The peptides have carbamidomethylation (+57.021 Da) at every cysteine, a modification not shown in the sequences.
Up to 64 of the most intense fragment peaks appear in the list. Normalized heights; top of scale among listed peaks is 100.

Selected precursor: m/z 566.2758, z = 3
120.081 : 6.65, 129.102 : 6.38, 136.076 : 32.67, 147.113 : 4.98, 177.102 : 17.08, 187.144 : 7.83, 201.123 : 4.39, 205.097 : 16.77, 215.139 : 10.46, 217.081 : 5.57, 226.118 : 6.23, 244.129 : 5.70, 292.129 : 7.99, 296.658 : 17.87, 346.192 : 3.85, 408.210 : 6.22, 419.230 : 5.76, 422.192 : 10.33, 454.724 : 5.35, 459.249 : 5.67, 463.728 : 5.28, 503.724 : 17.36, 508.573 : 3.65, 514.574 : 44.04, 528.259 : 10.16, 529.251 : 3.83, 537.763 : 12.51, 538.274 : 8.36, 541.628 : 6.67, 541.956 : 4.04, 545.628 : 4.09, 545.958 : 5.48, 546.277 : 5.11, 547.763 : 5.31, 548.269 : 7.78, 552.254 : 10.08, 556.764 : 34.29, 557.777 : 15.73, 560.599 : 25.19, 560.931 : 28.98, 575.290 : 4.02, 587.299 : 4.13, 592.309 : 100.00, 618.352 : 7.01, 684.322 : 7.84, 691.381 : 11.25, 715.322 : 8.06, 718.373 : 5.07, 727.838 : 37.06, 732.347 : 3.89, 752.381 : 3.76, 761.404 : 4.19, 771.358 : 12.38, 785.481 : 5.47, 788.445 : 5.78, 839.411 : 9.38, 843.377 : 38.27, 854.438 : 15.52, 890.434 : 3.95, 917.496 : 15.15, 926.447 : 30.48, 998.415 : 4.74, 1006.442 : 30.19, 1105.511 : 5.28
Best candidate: HWIDYQYVPYANK
ID confidence: 0.99
Modifications: none
Molecular formula: C82H109N19O21
Calculated monoisotopic mass: 1695.8045 Da
Precursor mass error: +0.6 ppm
Share of listed intensity explained: 46%
Bonds covered: 6 of 12
Order not shown by the fragments: H1-D4, P9-N12
Fragment ions: y1-H2O (129.10); immonium Y (136.08); y1 (147.11); y2-NH3 (244.13); YQ internal (292.13); y5^2 (296.66); y6^2 (346.19); b6^2 (422.19); b7^2 (503.72); b4 (552.25); parent-NH3^3 (560.60); parent-NH3^3 13C (560.93); y5 (592.31); y6 (691.38); b5 (715.32); b6 (843.38); y7 (854.44); b7 (1006.44); b8 (1105.51)

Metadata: Experimental condition: run type: standard. Fragmentation technique: HCD. Origin: chemical peptide synthesis.